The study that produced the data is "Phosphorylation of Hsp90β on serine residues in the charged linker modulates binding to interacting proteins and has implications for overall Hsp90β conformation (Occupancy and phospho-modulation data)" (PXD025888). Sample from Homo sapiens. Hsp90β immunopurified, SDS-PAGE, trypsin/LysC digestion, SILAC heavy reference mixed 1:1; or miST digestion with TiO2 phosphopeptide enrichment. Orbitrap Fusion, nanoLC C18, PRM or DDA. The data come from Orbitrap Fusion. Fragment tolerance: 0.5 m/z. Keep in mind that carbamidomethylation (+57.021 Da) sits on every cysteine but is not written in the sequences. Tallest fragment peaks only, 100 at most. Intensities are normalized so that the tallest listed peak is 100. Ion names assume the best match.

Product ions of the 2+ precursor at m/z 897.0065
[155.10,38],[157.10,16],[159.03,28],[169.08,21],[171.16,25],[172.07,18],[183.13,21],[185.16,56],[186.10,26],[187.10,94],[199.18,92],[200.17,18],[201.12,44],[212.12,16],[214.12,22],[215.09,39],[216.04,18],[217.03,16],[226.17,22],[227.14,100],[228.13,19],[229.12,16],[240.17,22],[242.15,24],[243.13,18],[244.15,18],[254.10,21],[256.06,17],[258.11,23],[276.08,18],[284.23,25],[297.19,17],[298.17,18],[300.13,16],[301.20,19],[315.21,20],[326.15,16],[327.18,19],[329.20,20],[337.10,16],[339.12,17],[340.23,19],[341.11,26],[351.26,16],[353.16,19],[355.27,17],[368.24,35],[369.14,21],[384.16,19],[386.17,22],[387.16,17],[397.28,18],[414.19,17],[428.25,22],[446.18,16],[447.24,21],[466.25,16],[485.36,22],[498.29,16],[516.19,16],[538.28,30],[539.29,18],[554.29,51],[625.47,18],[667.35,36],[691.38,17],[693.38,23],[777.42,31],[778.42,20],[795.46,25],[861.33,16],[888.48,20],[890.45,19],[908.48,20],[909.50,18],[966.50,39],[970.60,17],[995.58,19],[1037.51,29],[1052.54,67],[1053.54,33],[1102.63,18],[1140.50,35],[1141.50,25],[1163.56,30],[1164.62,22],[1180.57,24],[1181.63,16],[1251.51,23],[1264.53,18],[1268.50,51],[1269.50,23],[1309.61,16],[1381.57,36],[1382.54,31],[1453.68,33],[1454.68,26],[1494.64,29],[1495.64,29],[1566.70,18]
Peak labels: 155.10 -> y1, 254.10 -> y2, 368.24 -> y3, 554.29 -> y4, 667.35 -> y5, 795.46 -> y6, 908.48 -> y7, 995.58 -> y8, 498.29 -> y8++, 1052.54 -> y9, 1180.57 -> y10, 1309.61 -> y11, 1453.68 -> y13, 1566.70 -> y14, 227.14 -> b2, 340.23 -> b3, 397.28 -> b4, 777.42 -> y6-H2O, 890.45 -> y7-H2O, 1163.56 -> y10-NH3, 466.25 -> b5-H2O, 199.18 -> a2, 159.03 -> Imm-W, 1053.54 -> y9 isotope, 1164.62 -> y10-NH3 isotope, 1181.63 -> y10 isotope, 1454.68 -> y13 isotope
Possible identities:
- ILLGSEQGSLQLWNVK[Label:13C(6)15N(2)]: 0.99
Mods: a heavy SILAC label on K16
Calculated monoisotopic mass: 1791.9974 Da
Share of listed intensity explained: 34%
Precursor neutral mass: 1791.998 Da